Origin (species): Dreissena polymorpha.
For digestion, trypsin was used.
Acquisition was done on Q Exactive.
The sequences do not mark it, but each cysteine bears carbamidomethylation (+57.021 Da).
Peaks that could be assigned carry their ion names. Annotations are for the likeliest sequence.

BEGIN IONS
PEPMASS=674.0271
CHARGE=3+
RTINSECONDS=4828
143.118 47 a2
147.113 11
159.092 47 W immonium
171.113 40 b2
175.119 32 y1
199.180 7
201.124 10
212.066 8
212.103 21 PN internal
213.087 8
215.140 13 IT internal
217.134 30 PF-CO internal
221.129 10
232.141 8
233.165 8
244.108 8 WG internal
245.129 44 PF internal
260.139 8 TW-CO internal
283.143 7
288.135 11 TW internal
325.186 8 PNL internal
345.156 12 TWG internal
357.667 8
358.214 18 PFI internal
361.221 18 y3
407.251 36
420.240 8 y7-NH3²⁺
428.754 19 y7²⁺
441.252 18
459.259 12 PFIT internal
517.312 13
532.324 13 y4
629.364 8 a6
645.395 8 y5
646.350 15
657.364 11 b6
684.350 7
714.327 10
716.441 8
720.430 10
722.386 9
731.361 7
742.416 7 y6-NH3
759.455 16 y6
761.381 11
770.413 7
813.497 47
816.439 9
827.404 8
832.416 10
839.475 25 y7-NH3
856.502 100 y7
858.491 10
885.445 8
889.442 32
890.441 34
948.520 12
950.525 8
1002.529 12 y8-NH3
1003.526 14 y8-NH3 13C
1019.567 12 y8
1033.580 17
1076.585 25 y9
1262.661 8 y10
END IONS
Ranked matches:
- VAEPFITWGYPNLK(+43.01)SVR [highly likely]
Elemental formula: C95H142N24O25
Explained intensity: 60%
From protein: Large ribosomal subunit protein uL30 (DPMN_069956, A0A9D3Z553)
Residues: 131-147
Taxon: Dreissena polymorpha